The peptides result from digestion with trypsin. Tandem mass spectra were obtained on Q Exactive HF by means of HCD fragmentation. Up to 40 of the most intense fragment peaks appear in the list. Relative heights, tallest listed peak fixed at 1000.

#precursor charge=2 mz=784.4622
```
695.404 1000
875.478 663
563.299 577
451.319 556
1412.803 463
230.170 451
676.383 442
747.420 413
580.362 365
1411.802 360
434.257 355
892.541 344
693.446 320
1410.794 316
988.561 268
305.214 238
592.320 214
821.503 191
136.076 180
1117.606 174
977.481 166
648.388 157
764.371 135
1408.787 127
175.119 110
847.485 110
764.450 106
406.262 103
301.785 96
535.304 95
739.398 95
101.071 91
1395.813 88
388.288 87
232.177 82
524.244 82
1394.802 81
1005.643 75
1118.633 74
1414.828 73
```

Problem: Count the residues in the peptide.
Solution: Number of residues: 8.

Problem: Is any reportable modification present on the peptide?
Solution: Yes, a TMTpro tag on the N-terminus and a TMTpro tag on K8.

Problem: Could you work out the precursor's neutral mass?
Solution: First m/z − 1.00728, then × 2: 1566.910 Da.

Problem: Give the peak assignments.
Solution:
451.32 y1
580.36 y2
693.45 y3
821.50 y4
892.54 y5
434.26 b1
563.30 b2
676.38 b3
747.42 b4
875.48 b5
988.56 b6
1117.61 b7
406.26 a1
535.30 a2
648.39 a3
847.49 a5
101.07 imm Q
305.21 cleaved tag

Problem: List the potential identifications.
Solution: [TMTpro]-EEIAQIEK[TMTpro]
Confidence: near certain, 99%

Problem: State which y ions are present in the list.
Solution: y1, y2, y3, y4 and y5.

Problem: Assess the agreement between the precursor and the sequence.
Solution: The deviation from the calculated m/z of 784.4630 is -1.0 ppm.